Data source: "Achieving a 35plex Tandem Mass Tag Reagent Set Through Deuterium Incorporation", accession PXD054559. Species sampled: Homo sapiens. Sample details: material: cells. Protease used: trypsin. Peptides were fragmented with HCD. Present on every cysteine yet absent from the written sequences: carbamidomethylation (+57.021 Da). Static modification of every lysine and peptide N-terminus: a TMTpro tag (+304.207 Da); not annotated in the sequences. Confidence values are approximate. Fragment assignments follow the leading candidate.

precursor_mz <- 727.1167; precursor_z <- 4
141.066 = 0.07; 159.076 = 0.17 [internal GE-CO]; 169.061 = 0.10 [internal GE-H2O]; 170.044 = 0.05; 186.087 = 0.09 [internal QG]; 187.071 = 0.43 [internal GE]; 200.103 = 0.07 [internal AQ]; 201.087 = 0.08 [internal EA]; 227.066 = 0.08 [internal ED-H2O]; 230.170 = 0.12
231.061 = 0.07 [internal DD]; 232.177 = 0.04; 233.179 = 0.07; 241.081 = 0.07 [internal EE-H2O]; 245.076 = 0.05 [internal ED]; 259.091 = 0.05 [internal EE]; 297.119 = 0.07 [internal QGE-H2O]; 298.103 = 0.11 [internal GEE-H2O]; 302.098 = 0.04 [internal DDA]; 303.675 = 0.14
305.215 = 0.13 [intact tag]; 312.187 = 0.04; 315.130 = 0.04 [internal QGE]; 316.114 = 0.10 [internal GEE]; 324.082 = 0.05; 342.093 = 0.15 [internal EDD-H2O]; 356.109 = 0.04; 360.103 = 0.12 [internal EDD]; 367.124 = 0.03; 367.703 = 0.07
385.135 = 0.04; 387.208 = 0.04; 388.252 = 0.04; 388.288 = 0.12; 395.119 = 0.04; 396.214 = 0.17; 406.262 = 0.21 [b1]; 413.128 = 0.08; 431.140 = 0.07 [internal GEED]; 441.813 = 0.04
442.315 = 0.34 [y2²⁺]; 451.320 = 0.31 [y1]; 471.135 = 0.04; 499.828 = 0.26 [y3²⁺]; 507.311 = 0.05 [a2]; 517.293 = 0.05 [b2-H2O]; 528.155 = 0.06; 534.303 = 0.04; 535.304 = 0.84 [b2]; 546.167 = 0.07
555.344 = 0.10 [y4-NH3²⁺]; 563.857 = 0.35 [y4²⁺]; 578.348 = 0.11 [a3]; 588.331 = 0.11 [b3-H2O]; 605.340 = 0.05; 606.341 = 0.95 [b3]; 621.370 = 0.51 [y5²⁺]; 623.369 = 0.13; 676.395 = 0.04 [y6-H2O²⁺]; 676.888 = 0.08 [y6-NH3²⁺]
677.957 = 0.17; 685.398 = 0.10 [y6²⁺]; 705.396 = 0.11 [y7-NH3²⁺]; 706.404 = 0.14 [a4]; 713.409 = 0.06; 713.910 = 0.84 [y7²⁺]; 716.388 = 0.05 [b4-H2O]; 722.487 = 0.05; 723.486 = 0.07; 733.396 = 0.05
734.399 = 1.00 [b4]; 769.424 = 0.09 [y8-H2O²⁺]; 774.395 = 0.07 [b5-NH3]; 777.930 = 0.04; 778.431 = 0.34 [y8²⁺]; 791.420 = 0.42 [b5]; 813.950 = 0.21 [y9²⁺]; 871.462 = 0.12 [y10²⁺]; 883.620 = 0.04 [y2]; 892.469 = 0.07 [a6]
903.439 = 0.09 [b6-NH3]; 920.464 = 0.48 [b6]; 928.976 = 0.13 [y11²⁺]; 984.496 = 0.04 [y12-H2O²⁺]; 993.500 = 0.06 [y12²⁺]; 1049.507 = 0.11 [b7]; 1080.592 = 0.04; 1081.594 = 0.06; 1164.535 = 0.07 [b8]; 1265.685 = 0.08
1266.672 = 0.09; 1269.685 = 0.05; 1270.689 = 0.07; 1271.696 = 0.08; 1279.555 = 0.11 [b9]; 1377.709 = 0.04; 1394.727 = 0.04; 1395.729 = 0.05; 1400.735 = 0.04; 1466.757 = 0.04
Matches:
* TEAQGEEDDAEGQDQDKK (prob. 0.99)
Chemical formula: C101[13C]21H196N26[15N]6O48
Matched intensity: 80%
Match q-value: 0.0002
Residues the ladder does not order: none